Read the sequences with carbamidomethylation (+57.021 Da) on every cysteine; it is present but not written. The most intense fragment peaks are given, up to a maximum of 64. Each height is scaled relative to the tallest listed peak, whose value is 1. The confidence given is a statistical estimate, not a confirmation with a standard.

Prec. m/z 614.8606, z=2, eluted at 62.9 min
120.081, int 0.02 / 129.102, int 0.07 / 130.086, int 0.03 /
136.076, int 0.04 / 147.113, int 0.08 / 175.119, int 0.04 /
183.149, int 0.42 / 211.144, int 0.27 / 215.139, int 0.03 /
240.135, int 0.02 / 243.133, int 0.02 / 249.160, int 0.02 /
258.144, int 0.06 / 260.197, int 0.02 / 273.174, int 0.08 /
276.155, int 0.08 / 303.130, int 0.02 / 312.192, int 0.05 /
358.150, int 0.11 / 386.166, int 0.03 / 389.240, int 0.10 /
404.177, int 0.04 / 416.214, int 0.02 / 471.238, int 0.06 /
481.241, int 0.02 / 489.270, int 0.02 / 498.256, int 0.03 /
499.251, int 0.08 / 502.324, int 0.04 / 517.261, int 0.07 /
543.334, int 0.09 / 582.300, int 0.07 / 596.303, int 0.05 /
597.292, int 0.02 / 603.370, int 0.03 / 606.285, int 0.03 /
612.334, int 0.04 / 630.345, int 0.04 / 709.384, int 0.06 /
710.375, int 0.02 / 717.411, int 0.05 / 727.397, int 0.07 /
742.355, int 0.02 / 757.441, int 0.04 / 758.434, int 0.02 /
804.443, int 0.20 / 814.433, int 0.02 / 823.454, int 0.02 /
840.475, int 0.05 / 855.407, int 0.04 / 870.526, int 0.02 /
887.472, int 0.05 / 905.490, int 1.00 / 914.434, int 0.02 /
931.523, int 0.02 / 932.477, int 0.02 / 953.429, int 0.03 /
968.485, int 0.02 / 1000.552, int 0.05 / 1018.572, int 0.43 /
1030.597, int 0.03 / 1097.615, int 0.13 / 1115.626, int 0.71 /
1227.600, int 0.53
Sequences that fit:
#1 IPITSNTIIEK, 0.99
Precursor error: -0.7 ppm | Share of listed intensity explained: 70% | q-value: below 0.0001 | From protein: Large ribosomal subunit protein uL30 (g.14469, A0A1B6GUX7) | Measured neutral mass: 1227.707 Da | Residues the ladder does not order: none
Peaks accounted for: 905.490 [y8]; 1115.626 [y10]; 1018.572 [y9]; 183.149 [a2]; 211.144 [b2]; 804.443 [y7]; 1097.615 [y10-H2O]; 389.240 [y3]; 276.155 [y2]; 147.113 [y1]; 129.102 [y1-H2O]; 727.397 [b7]; 258.144 [y2-H2O]; 709.384 [b7-H2O]; 1000.552 [y9-H2O]; 312.192 [int PIT]; 717.411 [y6]; 887.472 [y8-H2O]; 840.475 [b8]; 502.324 [y4]; 404.177 [int TSNT]; 603.370 [y5]; 130.086 [y1-NH3]; 215.139 [int IT]; 243.133 [int IE]; 416.214 [int ITSN]; 710.375 [b7-NH3]; 303.130 [int TSN]; 823.454 [b8-NH3]

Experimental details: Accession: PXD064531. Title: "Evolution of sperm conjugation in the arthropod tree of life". Sample conditions: organism: Cuerna striata; material: spermatostyles (pooled from several males); extract: SDS-PAGE gel slice, in-gel tryptic digest; fraction: gel slice 2. The enzyme used for digestion was trypsin. Mass spectrometer used: Orbitrap Fusion Lumos.